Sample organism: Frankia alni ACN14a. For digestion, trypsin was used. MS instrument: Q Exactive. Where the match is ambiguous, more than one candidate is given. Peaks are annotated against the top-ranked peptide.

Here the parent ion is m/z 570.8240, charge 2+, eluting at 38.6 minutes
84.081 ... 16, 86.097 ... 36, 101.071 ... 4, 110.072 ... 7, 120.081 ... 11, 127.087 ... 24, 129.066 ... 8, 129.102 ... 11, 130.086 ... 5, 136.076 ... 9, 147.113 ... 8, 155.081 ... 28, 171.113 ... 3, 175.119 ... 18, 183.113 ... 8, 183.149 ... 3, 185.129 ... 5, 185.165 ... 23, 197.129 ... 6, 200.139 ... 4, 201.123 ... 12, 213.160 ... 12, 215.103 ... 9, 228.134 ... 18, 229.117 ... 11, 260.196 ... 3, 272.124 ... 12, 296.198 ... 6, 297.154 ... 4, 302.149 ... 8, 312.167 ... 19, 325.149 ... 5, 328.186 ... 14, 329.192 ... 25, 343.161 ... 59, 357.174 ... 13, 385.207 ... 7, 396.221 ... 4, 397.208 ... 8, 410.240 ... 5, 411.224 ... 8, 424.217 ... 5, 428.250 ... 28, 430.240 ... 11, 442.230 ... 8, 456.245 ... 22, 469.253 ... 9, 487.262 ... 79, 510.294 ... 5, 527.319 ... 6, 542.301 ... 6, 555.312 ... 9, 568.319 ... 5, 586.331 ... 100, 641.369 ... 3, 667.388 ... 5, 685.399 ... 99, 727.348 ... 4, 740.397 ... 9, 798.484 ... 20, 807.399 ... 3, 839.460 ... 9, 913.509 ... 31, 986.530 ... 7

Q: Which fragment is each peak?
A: 175.12 [y1] | 329.19 [y3] | 430.24 [y4] | 487.26 [y5] | 586.33 [y6] | 685.40 [y7] | 798.48 [y8] | 913.51 [y9] | 129.07 [b2] | 228.13 [b3] | 343.16 [b4] | 456.25 [b5] | 555.31 [b6] | 312.17 [y3-17] | 469.25 [y5-18] | 568.32 [y6-18] | 667.39 [y7-18] | 325.15 [b4-18] | 101.07 [a2] | 200.14 [a3] | 428.25 [a5] | 527.32 [a6] | 127.09 [int PG-28] | 155.08 [int PG] | 185.17 [int IV-28] | 201.12 [int DI-28] | 213.16 [int IV] | 215.10 [int VD] | 229.12 [int DI] | 272.12 [int GVD] | 328.19 [int VDI] | 385.21 [int GVDI] | 86.10 [imm(L/I)]

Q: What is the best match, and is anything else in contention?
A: {"AGVDIVVGTPGR": "high"}

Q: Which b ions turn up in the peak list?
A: b2, b3, b4, b5 and b6.

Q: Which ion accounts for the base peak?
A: Ion y6 is the peak at m/z 586.331: the last 6 residues (VGTPGR), charge 1+.